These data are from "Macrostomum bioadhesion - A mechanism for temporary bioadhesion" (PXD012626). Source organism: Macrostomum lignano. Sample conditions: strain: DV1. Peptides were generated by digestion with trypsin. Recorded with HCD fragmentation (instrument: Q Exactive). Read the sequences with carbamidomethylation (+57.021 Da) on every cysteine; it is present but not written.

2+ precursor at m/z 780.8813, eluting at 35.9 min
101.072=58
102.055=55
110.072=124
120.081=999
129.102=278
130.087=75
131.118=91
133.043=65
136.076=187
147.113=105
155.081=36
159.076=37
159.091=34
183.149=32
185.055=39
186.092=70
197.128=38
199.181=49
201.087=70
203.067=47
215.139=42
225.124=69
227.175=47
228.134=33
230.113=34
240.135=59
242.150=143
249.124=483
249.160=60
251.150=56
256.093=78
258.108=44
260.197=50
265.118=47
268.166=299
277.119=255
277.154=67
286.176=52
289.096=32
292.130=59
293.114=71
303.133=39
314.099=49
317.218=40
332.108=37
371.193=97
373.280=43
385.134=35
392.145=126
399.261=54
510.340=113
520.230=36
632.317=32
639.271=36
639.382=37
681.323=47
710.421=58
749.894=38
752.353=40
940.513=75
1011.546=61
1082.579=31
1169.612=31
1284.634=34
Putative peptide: FEDSAATEAEHLIK (confidence 99%)
Modified residues: none; Chemical formula: C68H105N17O25; Theoretical neutral mass: 1559.7468 Da; Precursor mass error: +0.8 ppm; Matched intensity: 61%; Backbone bonds with an ion: 11 of 13; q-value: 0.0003; From protein: Reticulocalbin-3 (BOX15_Mlig024316g1, A0A267GP25); Residues: 265-278; Species: Macrostomum lignano; Precursor neutral mass: 1559.748 Da; Residues whose order the peaks leave open: F1-E2, T7-E8
Annotation: 120.081: immonium F, 249.124: a2, 129.102: y1-18, 277.119: b2, 392.145: b3, 110.072: immonium H, 510.340: y4, 147.113: y1, 940.513: y8, 130.087: y1-17, 201.087: EA internal, 1011.546: y9, 710.421: y6, 251.150: HL internal, 102.055: immonium E, 260.197: y2, 314.099: EDS-18 internal, 199.181: LI-28 internal, 203.067: DS internal, 227.175: LI internal, 373.280: y3, 185.055: DS-18 internal, 159.076: SA internal, 332.108: EDS internal, 639.382: y5, 1284.634: y12, 230.113: SAA internal, 1169.612: y11, 1082.579: y10